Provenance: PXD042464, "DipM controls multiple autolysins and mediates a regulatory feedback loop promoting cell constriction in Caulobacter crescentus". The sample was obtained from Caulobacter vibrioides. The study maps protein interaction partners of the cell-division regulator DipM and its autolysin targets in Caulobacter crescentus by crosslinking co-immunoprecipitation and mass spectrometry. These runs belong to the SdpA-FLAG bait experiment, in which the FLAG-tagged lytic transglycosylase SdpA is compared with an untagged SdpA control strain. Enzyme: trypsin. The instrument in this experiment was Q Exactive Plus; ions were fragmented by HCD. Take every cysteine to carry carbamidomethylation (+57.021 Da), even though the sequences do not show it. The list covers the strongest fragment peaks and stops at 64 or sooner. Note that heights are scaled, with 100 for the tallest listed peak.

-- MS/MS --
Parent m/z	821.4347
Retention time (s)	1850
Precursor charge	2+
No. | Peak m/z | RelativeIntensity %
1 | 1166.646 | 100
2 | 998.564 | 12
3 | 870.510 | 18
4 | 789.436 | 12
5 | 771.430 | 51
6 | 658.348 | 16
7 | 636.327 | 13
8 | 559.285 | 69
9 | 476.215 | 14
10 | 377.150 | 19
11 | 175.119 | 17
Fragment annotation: 175.119 -> y1, 559.285 -> y5, 658.348 -> y6, 771.430 -> y7, 870.510 -> y8, 998.564 -> y9, 1166.646 -> y11, 476.215 -> b5, 789.436 -> prec-CH4SO++, 377.150 -> int(TAGM[Oxidation])
Rank 1: VTAGM[Oxidation]PAQVIVPTGER
ID confidence: 90%
Close rivals: nothing close
Molecular formula: C70H120N20O23S
Theoretical neutral mass: 1640.8556 Da
Intensity explained: 96%
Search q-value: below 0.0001
Precursor neutral mass: 1640.855 Da
Order not shown by the fragments: V1-M5, P6-A7, P12-E15